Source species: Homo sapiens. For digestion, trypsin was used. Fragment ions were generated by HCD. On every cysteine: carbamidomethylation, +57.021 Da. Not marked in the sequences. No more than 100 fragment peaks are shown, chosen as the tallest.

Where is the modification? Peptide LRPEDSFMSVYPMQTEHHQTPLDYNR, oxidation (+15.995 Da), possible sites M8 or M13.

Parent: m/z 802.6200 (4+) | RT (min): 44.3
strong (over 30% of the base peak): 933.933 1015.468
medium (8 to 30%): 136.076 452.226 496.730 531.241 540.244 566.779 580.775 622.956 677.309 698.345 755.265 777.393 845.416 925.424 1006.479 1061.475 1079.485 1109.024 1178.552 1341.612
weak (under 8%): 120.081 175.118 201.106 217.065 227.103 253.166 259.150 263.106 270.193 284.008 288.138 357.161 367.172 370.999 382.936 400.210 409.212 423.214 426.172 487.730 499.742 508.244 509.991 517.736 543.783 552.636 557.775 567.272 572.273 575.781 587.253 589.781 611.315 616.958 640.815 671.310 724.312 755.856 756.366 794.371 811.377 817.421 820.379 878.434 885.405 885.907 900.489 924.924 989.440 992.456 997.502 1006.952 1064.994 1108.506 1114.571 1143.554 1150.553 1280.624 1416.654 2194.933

The modification is located at M8, i.e. LRPEDSFM(ox)SVYPMQTEHHQTPLDYNR. y15^2+ at 933.933, y16^2+ at 1015.468 and b10 at 1178.552 can be matched with the modification on M8, but not with it on M13.

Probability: 99%
Assigned peaks: imm. F at 120.081 | imm. Y at 136.076 | y1 at 175.118 | internal PE at 227.103 | b2-NH3 at 253.166 | b2 at 270.193 | internal PMQ at 357.161 | internal HQT at 367.172 | b7^2+ at 423.214 | y3 at 452.226 | b8-H2O^2+ at 487.730 | b8^2+ at 496.730 | b9-H2O^2+ at 531.241 | b9^2+ at 540.244 | y9^2+ at 572.273 | b10-H2O^2+ at 580.775 | internal PMQTE at 587.253 | b10^2+ at 589.781 | b5 at 611.315 | y15^3+ at 622.956 | y10^2+ at 640.815 | b11^2+ at 671.310 | y16^3+ at 677.309 | b6 at 698.345 | internal PMQTEH at 724.312 | y12^2+ at 755.856 | y6 at 777.393 | y13-NH3^2+ at 811.377 | a7 at 817.421 | b7 at 845.416 | y7 at 878.434 | y14^2+ at 885.405 | y14^2+ M+1 at 885.907 | y15-H2O^2+ at 924.924 | y15-NH3^2+ at 925.424 | y15^2+ at 933.933 | b8 at 992.456 | y8 at 1006.479 | y16-NH3^2+ at 1006.952 | y16^2+ at 1015.468 | b9-H2O at 1061.475 | y17^2+ at 1064.994 | b9 at 1079.485 | y18^2+ at 1108.506 | y9 at 1143.554 | a10 at 1150.553 | b10 at 1178.552 | y10 at 1280.624 | b11 at 1341.612